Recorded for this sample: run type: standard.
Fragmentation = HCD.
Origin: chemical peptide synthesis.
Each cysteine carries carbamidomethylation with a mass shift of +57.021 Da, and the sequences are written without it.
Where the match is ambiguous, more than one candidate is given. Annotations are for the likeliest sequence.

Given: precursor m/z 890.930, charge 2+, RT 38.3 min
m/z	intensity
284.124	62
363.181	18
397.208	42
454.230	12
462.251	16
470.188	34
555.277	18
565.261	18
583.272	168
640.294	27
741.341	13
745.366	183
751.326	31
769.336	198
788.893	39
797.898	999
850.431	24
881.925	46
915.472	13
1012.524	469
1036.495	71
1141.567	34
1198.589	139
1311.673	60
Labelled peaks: 284.124 [b3], 363.181 [y3], 397.208 [internal PGEL], 454.230 [internal PGELG], 462.251 [y4], 470.188 [b5], 555.277 [a6], 565.261 [b6-18], 583.272 [b6], 640.294 [b7], 741.341 [a8], 745.366 [y7], 751.326 [b8-18], 769.336 [b8], 788.893 [y16-18^2+], 797.898 [y16^2+], 881.925 [prec-18^2+], 915.472 [y9], 1012.524 [y10], 1036.495 [b11], 1141.567 [y11], 1198.589 [y12], 1311.673 [y13]
Likeliest peptide: GEPGELGEPGLPGEVGMR
Confidence in the match: 99%
Other possibilities: none close
PTMs: none; Chemical formula: C75H121N21O27S; Calculated monoisotopic mass: 1779.8461 Da; Intensity explained: 99%; Bonds covered: 10 of 17; Observed mass: 1779.845 Da; Order not shown by the fragments: G1-E2, G4-E5, G10-L11, P12-E14, G16-R18